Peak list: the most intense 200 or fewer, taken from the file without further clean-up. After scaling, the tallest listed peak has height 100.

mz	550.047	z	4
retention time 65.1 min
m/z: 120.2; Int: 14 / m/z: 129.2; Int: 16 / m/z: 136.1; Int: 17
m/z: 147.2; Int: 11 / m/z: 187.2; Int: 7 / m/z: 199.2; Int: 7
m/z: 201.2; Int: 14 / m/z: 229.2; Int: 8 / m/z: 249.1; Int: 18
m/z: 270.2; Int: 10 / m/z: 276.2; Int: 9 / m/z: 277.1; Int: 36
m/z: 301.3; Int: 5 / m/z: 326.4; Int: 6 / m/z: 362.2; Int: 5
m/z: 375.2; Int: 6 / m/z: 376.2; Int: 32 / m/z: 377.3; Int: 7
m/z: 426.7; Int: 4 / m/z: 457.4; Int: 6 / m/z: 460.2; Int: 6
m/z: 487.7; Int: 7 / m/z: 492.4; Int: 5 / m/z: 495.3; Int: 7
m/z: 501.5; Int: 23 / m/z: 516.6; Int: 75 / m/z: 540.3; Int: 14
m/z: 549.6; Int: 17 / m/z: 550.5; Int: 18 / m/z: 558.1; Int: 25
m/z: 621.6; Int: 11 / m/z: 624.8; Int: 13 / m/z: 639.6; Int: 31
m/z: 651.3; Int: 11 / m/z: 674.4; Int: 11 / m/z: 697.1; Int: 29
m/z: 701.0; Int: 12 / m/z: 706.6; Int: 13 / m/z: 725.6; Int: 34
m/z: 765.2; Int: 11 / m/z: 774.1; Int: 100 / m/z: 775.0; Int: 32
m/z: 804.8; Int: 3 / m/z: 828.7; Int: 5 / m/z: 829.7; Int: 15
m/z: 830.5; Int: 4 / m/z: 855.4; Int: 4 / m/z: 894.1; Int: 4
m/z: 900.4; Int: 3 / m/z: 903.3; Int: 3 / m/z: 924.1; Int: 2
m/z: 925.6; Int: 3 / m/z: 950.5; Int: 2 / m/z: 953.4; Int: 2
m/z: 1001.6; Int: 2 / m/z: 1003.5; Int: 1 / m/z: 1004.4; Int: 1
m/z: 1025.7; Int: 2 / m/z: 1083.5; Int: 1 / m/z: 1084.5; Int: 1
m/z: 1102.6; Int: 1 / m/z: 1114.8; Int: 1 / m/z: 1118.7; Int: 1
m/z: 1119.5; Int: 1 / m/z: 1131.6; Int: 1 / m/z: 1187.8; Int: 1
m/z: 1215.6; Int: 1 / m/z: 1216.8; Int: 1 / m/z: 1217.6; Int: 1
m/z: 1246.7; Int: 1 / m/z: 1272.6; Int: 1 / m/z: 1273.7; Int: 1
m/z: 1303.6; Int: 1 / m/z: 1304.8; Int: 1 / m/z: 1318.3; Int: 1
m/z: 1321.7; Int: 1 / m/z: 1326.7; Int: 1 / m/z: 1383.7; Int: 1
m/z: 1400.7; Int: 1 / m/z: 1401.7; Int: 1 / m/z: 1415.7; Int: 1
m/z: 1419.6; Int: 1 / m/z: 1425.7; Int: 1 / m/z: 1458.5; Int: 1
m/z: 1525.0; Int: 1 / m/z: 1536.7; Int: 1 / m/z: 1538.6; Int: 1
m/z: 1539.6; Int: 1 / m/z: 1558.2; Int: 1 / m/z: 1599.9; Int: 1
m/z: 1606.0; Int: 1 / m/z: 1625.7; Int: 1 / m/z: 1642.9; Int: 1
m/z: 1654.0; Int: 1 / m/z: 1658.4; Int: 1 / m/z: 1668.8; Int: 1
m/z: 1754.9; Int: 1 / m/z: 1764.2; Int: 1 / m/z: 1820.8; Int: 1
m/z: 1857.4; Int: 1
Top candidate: FEVFQPGDYIIREGTIGKK (firm, 99%)
Monoisotopic mass: 2196.1579 Da; Observed mass: 2196.159 Da; Stretches of unproven order: F4-Q5, I11-K18
Explained peaks:
120.2 F immonium
129.2 y1-H2O
136.1 Y immonium
147.2 y1
249.1 a2
277.1 b2
326.4 b5++
376.2 b3
377.3 b3 M+1
426.7 y11+++
492.4 y9-H2O++
495.3 a4
501.5 y9++
516.6 y14+++
558.1 y10++
639.6 y11++
651.3 b5
697.1 y12++
725.6 y13++
765.2 y14-H2O++
774.1 y14++
1001.6 y9
1025.7 y18++

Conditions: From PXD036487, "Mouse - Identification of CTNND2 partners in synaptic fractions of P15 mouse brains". The biological material was derived from Mus musculus. Experimental condition: strain: Swiss; material: brain synaptic membrane fraction; time: postnatal day 15. Proteolysis was carried out with trypsin. Note that the data were acquired on Orbitrap Fusion with HCD fragmentation. The fragment scans are low resolution (about ±0.5 m/z).